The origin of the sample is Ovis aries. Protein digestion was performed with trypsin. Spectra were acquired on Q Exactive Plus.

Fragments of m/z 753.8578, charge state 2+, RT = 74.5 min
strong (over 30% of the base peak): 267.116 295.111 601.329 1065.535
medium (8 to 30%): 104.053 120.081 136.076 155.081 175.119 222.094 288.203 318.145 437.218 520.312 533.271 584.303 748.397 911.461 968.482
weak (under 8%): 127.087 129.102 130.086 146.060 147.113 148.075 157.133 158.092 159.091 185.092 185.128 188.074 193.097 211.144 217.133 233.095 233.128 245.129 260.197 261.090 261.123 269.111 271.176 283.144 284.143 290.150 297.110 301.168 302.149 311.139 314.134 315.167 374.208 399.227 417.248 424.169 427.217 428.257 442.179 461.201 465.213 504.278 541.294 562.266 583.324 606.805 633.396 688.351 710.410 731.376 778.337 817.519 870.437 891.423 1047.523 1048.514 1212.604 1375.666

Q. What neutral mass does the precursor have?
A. 1505.701 Da, from (m/z − 1.00728) × 2.

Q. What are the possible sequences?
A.
- MYFPGYFPSELR (prob. 99%)

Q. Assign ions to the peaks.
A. 175.119 y1; 288.203 y2; 417.248 y3; 504.278 y4; 601.329 y5; 748.397 y6; 911.461 y7; 968.482 y8; 1065.535 y9; 533.271 y9 2+; 1212.604 y10; 606.805 y10 2+; 1375.666 y11; 295.111 b2; 442.179 b3; 158.092 y1-NH3; 271.176 y2-NH3; 583.324 y5-H2O; 584.303 y5-NH3; 731.376 y6-NH3; 1047.523 y9-H2O; 1048.514 y9-NH3; 424.169 b3-H2O; 267.116 a2; 127.087 int. PG-CO; 155.081 int. PG; 185.092 int. PS; 217.133 int. FP-CO; 245.129 int. FP; 283.144 int. YF-CO; 302.149 int. FPG; 311.139 int. YF; 314.134 int. PSE; 318.145 int. PGY; 427.217 int. PSEL; 461.201 int. FPSE; 465.213 int. YFPG; 562.266 int. PGYFP; 104.053 imm M; 120.081 imm F; 136.076 imm Y

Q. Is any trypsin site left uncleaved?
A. There are none.